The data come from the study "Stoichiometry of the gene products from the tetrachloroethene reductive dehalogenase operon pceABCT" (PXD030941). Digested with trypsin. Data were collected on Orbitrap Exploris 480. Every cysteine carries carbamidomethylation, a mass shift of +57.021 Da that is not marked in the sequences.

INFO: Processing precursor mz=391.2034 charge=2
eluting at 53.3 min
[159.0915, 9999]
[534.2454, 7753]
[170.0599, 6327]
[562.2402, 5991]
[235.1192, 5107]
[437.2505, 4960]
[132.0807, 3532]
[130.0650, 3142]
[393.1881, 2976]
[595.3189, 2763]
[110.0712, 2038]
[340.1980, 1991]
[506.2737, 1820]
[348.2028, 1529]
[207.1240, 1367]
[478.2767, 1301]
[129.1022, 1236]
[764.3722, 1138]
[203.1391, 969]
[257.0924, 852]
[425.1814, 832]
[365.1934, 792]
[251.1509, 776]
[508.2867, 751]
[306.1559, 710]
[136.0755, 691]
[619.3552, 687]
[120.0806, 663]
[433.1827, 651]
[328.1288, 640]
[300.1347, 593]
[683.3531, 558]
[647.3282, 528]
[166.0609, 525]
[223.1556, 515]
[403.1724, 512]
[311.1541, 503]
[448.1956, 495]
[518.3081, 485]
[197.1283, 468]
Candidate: WSAPHIA
Confidence in the match: 0.99
Molecular formula: C37H52N10O9
Calculated mass: 780.3919 Da
Share of listed intensity explained: 36%
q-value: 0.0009
Cleavage: one end was not made by the enzyme
Order not fixed by the main ion series: I6-A7
Annotated peaks:
110.0712 → imm(H)
159.0915 → imm(W)
203.1391 → y2
306.1559 → internal APH
340.1980 → y3
348.2028 → internal PHI
393.1881 → internal SAPH
437.2505 → y4
508.2867 → y5
595.3189 → y6